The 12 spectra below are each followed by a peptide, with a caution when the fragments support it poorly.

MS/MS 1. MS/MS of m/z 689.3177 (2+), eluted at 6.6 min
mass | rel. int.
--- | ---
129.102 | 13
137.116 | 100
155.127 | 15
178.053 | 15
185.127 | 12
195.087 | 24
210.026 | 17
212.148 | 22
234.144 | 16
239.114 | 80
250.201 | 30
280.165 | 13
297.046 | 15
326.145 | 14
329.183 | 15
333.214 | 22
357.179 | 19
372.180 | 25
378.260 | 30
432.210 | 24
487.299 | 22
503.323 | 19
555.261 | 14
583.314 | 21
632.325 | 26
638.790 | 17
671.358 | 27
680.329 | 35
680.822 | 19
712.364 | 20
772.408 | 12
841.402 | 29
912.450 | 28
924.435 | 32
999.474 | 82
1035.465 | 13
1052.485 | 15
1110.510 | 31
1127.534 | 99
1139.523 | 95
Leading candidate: THSQGGYGSQGYK(+8)
Estimated confidence: highly likely, 90%
Calculated mass: 1376.6200 Da
Protein match: Phenylalanine--tRNA ligase alpha subunit (FARSA, Q9Y285)
Residues: 299-311
Fragment annotation: 155.127 y1, 924.435 y9, 1052.485 y10, 1139.523 y11, 638.790 y12++, 239.114 b2, 326.145 b3, 137.116 y1-H2O, 1035.465 y10-NH3

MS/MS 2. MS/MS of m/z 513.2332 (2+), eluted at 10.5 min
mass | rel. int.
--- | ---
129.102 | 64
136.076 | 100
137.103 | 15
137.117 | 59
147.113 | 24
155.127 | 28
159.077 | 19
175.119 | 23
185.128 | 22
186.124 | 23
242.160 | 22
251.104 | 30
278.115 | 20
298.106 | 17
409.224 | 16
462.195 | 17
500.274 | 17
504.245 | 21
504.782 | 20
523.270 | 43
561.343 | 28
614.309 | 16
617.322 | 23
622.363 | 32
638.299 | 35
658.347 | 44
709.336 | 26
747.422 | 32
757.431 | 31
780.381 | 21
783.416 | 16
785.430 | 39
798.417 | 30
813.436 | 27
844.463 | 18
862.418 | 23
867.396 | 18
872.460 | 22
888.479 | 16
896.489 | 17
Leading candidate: YGM(ox)GTSVER(+10)
Estimated confidence: about even, 50%
Runners-up: none of these [about even, 50%]
Fragment annotation: 185.128 y1, 500.274 y4, 658.347 y6, 136.076 imm. Y

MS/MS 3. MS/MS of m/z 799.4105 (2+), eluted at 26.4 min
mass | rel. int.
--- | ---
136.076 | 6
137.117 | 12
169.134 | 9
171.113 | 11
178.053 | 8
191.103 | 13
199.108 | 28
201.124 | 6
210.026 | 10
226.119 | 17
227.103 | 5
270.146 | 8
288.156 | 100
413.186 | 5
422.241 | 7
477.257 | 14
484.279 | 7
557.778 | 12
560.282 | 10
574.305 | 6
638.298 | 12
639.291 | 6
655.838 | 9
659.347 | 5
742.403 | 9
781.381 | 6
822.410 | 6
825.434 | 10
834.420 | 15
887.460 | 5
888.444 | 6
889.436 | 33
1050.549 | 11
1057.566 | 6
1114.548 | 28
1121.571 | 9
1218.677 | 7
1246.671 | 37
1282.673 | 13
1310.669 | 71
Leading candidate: GGK(+8)PEPPAM(ox)PQPVPTA
Estimated confidence: highly likely, 90%
Calculated mass: 1596.8061 Da
Protein match: Small ribosomal subunit protein uS3 (RPS3, P23396)
Residues: 228-243
Fragment annotation: 191.103 y2, 288.156 y3, 484.279 y5, 1121.571 y11, 477.257 b5, 574.305 b6, 742.403 b8, 889.436 b9, 1114.548 b11, 557.778 b11++, 1310.669 b13, 655.838 b13++, 270.146 y3-H2O, 1057.566 y11-CH4SO, 825.434 b9-CH4SO, 1050.549 b11-CH4SO, 1246.671 b13-CH4SO, 1282.673 a13, 171.113 int. PT-CO, 199.108 int. PT, 226.119 int. PQ, 227.103 int. PE, 413.186 int. PPAM(ox), 422.241 int. PQPV, 638.298 int. PPAM(ox)PQ

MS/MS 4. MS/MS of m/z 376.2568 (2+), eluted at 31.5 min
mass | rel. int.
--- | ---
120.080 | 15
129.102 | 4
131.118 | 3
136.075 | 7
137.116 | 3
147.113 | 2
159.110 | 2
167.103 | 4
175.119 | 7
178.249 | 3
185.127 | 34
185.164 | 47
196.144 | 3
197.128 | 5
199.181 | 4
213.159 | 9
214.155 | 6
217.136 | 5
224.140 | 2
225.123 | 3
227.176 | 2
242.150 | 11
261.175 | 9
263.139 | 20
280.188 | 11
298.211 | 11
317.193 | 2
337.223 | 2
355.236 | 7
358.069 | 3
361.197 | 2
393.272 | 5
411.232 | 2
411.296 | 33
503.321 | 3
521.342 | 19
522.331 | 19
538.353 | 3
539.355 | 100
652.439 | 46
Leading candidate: VLAGLIR(+10)
Estimated confidence: about even, 50%
Runners-up: VLAGILR(+10) [about even, 50%]
Fragment annotation for the leading candidate: 185.127 y1, 298.211 y2, 411.296 y3, 539.355 y5, 652.439 y6, 213.159 b2, 522.331 y5-NH3, 185.164 a2, 199.181 int. LI-CO, 227.176 int. LI, 242.150 int. LAG, 355.236 int. LAGL

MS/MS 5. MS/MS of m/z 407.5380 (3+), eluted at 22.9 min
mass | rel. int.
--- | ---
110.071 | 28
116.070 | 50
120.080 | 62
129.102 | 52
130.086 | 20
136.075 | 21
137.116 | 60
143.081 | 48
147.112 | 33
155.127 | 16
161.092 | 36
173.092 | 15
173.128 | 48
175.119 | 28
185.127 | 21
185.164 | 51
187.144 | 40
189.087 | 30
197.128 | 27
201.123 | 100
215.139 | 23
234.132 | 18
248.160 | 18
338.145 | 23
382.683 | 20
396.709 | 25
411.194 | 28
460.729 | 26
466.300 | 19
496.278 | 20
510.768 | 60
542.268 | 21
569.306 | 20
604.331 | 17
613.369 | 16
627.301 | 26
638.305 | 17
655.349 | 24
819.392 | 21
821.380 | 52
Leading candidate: DLEAHIDSANK(+8)
Estimated confidence: more likely than not, 75%
Runners-up: none of these [less likely, 25%]
Fragment annotation: 155.127 y1, 542.268 y5, 655.349 y6, 396.709 y7++, 137.116 y1-H2O, 411.194 b4-H2O, 201.123 a2, 110.071 imm. H

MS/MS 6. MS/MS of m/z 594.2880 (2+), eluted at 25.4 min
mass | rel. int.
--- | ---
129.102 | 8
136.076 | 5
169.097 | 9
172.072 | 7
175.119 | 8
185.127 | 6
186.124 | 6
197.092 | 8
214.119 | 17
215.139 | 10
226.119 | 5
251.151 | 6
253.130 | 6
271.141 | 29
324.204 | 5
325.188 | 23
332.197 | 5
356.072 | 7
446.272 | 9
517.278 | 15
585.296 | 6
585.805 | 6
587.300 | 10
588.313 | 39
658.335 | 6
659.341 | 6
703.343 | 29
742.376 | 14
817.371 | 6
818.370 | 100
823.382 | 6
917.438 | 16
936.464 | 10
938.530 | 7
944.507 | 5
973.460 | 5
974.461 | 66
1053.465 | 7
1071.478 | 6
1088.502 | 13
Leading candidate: VNGVDDAANFR(+10)
Estimated confidence: almost certain, 99%
Calculated mass: 1186.5606 Da
Protein match: Unconventional myosin-Ib (MYO1B, O43795)
Residues: 242-252
Fragment annotation: 185.127 y1, 332.197 y2, 517.278 y4, 588.313 y5, 703.343 y6, 818.370 y7, 917.438 y8, 974.461 y9, 1088.502 y10, 214.119 b2, 271.141 b3, 1071.478 y10-NH3, 197.092 b2-NH3, 253.130 b3-H2O, 186.124 a2, 172.072 int. NG

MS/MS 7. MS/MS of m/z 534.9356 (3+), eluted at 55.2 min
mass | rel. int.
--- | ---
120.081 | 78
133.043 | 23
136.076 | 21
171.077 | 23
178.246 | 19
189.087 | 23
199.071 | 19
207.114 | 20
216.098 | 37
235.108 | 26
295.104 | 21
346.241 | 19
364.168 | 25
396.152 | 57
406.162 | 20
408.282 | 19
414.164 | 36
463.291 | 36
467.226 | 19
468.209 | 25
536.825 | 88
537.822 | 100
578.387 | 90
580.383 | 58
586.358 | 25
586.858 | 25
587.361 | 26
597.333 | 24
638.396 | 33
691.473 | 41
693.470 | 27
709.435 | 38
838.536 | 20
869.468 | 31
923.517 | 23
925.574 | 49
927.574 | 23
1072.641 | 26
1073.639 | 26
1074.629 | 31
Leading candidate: SQFEELC(cam)AELLQK(+8)
Estimated confidence: more likely than not, 75%
Runners-up: none of these [less likely, 25%]
Fragment annotation: 638.396 y5, 709.435 y6, 869.468 y7, 216.098 b2, 199.071 b2-NH3, 120.081 imm. F, 133.043 imm. C(cam)

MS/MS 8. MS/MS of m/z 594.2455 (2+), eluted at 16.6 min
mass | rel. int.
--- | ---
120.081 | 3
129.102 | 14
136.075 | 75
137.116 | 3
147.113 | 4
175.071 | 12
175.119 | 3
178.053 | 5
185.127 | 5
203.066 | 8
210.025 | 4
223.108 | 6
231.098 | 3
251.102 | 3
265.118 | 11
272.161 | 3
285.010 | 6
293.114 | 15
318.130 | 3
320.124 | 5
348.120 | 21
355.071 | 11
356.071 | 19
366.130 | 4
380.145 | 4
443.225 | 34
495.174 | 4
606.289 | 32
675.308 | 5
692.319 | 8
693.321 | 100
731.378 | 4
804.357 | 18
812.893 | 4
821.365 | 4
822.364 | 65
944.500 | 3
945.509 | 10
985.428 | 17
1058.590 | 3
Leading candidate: DSYESYGNSR(+10)
Estimated confidence: almost certain, 99%
Calculated mass: 1186.4766 Da
Fragment annotation: 185.127 y1, 272.161 y2, 443.225 y4, 606.289 y5, 693.321 y6, 822.364 y7, 985.428 y8, 203.066 b2, 366.130 b3, 495.174 b4, 675.308 y6-H2O, 804.357 y7-H2O, 348.120 b3-H2O, 175.071 a2, 223.108 int. SY-CO, 251.102 int. SY, 265.118 int. YE-CO, 293.114 int. YE, 380.145 int. SYE, 136.075 imm. Y

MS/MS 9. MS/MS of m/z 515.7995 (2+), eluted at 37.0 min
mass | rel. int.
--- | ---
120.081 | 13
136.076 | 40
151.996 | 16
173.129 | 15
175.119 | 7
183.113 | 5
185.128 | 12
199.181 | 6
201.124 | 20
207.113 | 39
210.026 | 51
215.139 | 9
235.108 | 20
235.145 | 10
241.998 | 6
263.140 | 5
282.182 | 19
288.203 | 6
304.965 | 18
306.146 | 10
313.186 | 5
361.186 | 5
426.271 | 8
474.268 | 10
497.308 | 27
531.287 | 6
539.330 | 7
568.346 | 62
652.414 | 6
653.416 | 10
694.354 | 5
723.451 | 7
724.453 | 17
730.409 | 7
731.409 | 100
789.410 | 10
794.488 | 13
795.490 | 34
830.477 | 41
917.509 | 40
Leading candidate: LSVYAALQR(+10)
Estimated confidence: almost certain, 99%
Calculated mass: 1029.5846 Da
Protein match: Plectin (PLEC, Q15149)
Residues: 2847-2855
Fragment annotation: 185.128 y1, 313.186 y2, 426.271 y3, 497.308 y4, 568.346 y5, 731.409 y6, 830.477 y7, 917.509 y8, 201.124 b2, 183.113 b2-H2O, 282.182 b3-H2O, 173.129 a2, 207.113 int. YA-CO, 235.108 int. YA, 235.145 int. VY-CO, 263.140 int. VY, 306.146 int. YAA, 136.076 imm. Y

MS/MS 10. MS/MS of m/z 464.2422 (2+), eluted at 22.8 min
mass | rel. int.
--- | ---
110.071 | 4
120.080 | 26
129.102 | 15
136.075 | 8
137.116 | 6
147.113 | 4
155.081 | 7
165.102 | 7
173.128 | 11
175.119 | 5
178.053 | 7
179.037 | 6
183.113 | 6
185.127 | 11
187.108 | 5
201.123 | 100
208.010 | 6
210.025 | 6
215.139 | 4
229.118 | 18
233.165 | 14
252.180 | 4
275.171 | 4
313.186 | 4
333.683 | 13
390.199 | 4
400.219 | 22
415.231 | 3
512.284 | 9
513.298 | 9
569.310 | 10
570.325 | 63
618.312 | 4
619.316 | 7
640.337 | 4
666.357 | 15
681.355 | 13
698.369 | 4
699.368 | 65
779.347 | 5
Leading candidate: DLEGLSQR(+10)
Estimated confidence: almost certain, 99%
Calculated mass: 926.4697 Da
Protein match: Myosin-9 (MYH9, P35579)
Residues: 1393-1400
Fragment annotation: 185.127 y1, 313.186 y2, 400.219 y3, 513.298 y4, 570.325 y5, 699.368 y6, 229.118 b2, 681.355 y6-H2O, 201.123 a2

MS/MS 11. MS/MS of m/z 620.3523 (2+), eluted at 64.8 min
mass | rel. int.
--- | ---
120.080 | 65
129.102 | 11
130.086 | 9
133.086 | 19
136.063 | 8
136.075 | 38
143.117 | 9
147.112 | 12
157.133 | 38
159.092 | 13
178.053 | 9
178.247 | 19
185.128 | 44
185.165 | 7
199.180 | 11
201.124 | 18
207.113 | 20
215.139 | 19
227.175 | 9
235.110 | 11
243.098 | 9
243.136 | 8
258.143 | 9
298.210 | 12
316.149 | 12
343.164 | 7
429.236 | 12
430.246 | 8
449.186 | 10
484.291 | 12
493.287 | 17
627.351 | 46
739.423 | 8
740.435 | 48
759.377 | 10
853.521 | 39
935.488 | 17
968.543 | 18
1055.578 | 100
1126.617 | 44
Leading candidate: LASELLEWIR(+10)
Estimated confidence: almost certain, 99%
Calculated mass: 1238.6898 Da
Fragment annotation: 298.210 y2, 484.291 y3, 968.543 y7, 1126.617 y9, 185.128 b2, 1055.578 b9, 157.133 a2, 159.092 imm. W

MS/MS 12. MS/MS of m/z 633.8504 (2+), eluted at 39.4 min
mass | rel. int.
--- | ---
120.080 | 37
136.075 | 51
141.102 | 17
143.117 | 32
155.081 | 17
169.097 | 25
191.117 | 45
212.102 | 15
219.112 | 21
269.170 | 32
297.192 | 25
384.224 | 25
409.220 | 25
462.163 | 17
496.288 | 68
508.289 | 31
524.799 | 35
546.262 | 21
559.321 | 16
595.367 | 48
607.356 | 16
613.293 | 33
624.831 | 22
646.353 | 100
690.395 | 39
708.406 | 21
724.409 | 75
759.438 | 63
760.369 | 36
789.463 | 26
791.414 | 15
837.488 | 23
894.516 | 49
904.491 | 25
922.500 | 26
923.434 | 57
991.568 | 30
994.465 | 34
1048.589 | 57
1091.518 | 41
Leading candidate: AFGPGLEGGLVNK(+8)
Estimated confidence: almost certain, 99%
Calculated mass: 1265.6859 Da
Protein match: Filamin-C (FLNC, Q14315)
Residues: 1355-1367
Fragment annotation: 269.170 y2, 595.367 y6, 724.409 y7, 837.488 y8, 894.516 y9, 991.568 y10, 496.288 y10++, 1048.589 y11, 524.799 y11++, 219.112 b2, 191.117 a2, 212.102 int. GPG, 384.224 int. GLVN, 120.080 imm. F

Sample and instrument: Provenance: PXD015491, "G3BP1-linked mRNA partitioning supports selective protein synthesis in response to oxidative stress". Sample origin: Homo sapiens. The study asks how the stress granule nucleator G3BP1 partitions mRNAs and proteins under arsenite-induced oxidative stress in prostate cancer PC-3 cells. For proteomics, APEX proximity labelling compared heavy SILAC cells expressing APEX-G3BP1 with light SILAC cells expressing empty APEX vector, with or without arsenite. Biotinylated proteins were pulled down with streptavidin and the light and heavy samples were mixed per run. Experimental condition: strain: PC-3; material: cells; extract: streptavidin pull-down of APEX-biotinylated proteins; silac mix: light empty-vector APEX control and heavy APEX-G3BP1. Proteolysis: trypsin. Instrument used: Orbitrap Fusion Lumos. Fragmentation used: HCD.